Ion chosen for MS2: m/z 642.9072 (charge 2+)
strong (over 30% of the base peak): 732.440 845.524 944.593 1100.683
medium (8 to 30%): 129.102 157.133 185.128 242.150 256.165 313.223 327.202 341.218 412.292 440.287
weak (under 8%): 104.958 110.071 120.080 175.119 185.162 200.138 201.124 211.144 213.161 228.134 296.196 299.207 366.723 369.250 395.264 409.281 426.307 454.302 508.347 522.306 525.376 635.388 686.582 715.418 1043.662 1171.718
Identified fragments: {"120.080": "imm(F)", "157.133": "a2", "175.119": "y1", "185.128": "b2", "201.124": "internal SL", "211.144": "internal LP", "213.161": "internal VL", "228.134": "internal AGV", "242.150": "b3", "256.165": "internal GVV", "313.223": "a4", "327.202": "internal AGVV", "341.218": "b4", "366.723": "y6^2", "369.250": "internal GVVL", "409.281": "internal VVLP", "412.292": "a5", "440.287": "b5", "522.306": "y4", "635.388": "y5", "715.418": "y6-17", "732.440": "y6", "845.524": "y7", "944.593": "y8", "1043.662": "y9", "1100.683": "y10", "1171.718": "y11"}
Leading candidate: LAGVVLPLFSLR
Probability: 0.99
Modified residues: none | Theoretical neutral mass: 1283.7965 Da | Matched intensity: 90% | Precursor neutral mass: 1283.800 Da

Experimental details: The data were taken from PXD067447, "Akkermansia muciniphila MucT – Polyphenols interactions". The material is from Akkermansia muciniphila ATCC BAA-835. Sample details: strain: MucT (ATCC BAA-835); material: cells; medium: basal medium; treatment: vehicle control; time: 21 h. Proteins were digested with trypsin. Instrument: Orbitrap Exploris 480 (fragmentation by HCD).